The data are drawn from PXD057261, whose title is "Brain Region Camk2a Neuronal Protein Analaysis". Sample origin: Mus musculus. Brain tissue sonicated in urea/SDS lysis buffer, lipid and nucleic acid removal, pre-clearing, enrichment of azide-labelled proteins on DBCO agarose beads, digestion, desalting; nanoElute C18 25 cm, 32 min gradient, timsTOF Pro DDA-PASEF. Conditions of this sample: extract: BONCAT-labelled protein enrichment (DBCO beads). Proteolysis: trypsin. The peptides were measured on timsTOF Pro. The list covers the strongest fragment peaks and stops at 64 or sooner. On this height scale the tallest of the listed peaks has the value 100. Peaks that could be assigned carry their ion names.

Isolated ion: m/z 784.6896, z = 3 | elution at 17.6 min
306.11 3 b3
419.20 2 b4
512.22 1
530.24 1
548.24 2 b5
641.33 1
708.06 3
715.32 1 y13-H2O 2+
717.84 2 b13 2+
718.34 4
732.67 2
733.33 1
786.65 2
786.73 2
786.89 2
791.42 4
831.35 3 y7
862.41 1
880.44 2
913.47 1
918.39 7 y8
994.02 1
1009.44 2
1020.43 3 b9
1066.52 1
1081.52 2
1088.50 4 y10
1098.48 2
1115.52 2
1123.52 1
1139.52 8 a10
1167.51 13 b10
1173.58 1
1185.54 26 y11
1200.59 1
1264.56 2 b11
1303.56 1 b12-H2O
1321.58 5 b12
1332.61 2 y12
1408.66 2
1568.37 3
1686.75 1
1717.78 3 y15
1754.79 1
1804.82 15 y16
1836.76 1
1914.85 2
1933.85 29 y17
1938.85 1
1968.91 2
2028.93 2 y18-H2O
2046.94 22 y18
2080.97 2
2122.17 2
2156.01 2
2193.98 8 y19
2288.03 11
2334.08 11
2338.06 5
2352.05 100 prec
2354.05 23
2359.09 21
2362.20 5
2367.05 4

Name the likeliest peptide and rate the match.
- TGM[Oxidation]IESNRDFPGLSDDYYGAK (0.99)